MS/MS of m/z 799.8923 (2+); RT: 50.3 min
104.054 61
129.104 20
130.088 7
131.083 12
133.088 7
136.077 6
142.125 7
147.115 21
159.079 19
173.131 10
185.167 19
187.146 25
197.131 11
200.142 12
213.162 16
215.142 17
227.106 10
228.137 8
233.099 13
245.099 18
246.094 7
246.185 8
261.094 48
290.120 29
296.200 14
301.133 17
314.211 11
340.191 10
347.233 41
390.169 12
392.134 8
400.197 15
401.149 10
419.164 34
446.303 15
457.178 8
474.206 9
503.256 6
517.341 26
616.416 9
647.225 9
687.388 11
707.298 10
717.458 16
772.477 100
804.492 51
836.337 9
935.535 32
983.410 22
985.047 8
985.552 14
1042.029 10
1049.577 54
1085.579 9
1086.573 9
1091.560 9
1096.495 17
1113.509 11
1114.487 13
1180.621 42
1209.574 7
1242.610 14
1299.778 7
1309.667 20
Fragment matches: y1 +K at 147.115, y2 +V at 246.185, y3 +T at 347.233, y4 +V at 446.303, y5 +A at 517.341, y6 +V at 616.416, y7 +T at 717.458, y8 +S at 804.492, y9 +M at 935.535, y10 +N at 1049.577, y11 +M at 1180.621, y12 +E at 1309.667, b2 +SA at 159.079, b3 +M at 290.120, b4 +E at 419.164, y1-H2O at 129.104, y1-NH3 at 130.088, b4-H2O at 401.149, b6-NH3 at 647.225, a2 at 131.083, ME-CO internal at 233.099, MN internal at 246.094, ME internal at 261.094, MEM internal at 392.134, immonium M at 104.054
Assignment: SAMEMNMSTVAVTVK
Est. probability: 99%
Mods: none; Molecular formula: C65H115N17O23S3; Monoisotopic mass: 1597.7514 Da; Precursor mass error: +11.7 ppm; Matched intensity: 53%; Bonds covered: 13 of 14; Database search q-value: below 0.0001; Taxon: Leuconostoc gelidum; Precursor neutral mass: 1597.770 Da

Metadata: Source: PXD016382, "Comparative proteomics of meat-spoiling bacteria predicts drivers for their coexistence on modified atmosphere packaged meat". Sample conditions: material: bacterial cells; medium: meat simulation medium; time: exponential growth phase. Peptides were produced with trypsin as the protease. How were the spectra acquired? On Q Exactive HF-X, using HCD.